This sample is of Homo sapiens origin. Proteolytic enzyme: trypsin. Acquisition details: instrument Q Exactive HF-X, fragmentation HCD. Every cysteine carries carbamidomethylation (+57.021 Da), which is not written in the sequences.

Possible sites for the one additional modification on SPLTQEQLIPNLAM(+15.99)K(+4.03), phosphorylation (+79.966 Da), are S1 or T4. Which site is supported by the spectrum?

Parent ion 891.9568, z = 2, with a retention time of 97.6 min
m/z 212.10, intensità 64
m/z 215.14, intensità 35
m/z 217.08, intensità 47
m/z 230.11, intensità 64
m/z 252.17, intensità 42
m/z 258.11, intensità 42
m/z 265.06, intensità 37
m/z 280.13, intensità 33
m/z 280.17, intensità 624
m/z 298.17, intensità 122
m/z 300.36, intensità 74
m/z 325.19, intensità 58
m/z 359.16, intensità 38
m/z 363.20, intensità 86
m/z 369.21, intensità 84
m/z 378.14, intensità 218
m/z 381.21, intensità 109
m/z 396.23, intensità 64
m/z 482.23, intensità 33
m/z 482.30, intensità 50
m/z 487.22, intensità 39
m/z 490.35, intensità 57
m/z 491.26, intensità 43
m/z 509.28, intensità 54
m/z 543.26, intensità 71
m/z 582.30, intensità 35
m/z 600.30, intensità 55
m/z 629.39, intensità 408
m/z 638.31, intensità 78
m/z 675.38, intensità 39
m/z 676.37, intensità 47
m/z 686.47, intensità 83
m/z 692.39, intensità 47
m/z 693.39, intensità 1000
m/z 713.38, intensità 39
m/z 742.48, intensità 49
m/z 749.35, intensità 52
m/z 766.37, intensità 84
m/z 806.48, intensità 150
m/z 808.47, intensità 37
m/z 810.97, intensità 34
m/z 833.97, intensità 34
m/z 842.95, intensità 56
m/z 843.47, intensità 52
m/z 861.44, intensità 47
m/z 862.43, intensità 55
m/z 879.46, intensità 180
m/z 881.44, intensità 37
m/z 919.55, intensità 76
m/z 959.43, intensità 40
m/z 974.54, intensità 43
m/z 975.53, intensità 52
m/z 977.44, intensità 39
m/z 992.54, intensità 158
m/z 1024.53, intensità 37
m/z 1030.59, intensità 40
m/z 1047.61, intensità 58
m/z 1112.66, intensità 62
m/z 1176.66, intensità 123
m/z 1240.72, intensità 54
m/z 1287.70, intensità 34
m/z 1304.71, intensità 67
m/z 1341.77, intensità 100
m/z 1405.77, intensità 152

The ions b2 at 265.06, b3 at 378.14 and y12 at 1405.77 fit S1 and not T4. With the modification at S1, the peptide reads S(+79.97)PLTQEQLIPNLAM(+15.99)K(+4.03).

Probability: 0.99
Peak identities:
693.39 → y6
280.17 → b3-H3PO4
629.39 → y6-CH4SO
378.14 → b3
879.46 → b8-H3PO4
992.54 → b9-H3PO4
1405.77 → y12
806.48 → y7
1176.66 → y10
298.17 → y2
381.21 → b4-H3PO4
1341.77 → y12-CH4SO
766.37 → b7-H3PO4
369.21 → y3
638.31 → b6-H3PO4
919.55 → y8
543.26 → internal PNLAM(+15.99)
1304.71 → y11
396.23 → internal PNLA
230.11 → internal TQ
212.10 → internal PN
1112.66 → y10-CH4SO
325.19 → internal IPN
1047.61 → y9
842.95 → prec-H3PO4^2
1240.72 → y11-CH4SO
509.28 → b5-H3PO4
482.30 → y4
742.48 → y7-CH4SO
676.37 → y6-NH3
258.11 → internal QE
959.43 → b8-H2O
1030.59 → y9-NH3
487.22 → internal TQEQ
977.44 → b8
359.16 → internal TQE
265.06 → b2
808.47 → y14^2
215.14 → internal LT
1287.70 → y11-NH3